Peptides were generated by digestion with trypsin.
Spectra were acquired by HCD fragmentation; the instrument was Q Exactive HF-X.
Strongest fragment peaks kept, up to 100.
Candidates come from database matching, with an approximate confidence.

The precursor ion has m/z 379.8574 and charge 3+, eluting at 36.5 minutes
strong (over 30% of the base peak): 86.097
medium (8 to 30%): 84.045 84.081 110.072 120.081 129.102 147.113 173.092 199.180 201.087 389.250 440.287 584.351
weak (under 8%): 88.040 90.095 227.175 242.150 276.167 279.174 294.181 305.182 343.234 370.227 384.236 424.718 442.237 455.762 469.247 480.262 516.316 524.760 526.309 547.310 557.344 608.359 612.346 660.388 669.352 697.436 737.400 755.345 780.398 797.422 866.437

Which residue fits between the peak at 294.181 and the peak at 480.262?
Gap 186.081: tryptophan (W), residue mass 186.079.

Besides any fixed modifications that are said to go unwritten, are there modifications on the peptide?
No, there is none to report.

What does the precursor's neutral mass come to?
(m/z − 1.00728) × 3 = 1136.550 Da.

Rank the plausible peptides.
AEAEEKWFK
Estimated probability: 99%

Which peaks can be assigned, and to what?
[(147.113, "y1"), (294.181, "y2"), (480.262, "y3"), (608.359, "y4"), (737.400, "y5"), (866.437, "y6"), (469.247, "y7++"), (201.087, "b2"), (129.102, "y1-H2O"), (424.718, "y6-H2O++"), (524.760, "y8-H2O++"), (173.092, "a2"), (84.045, "E-H2O immonium"), (84.081, "K-NH3 immonium"), (120.081, "F immonium")]

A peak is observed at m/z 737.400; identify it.
The peak at m/z 737.400 comes from y5, that is, the last 5 residues (EKWFK), charge 1+.

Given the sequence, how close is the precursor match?
The error is +0.1 ppm, given a calculated m/z of 379.8574.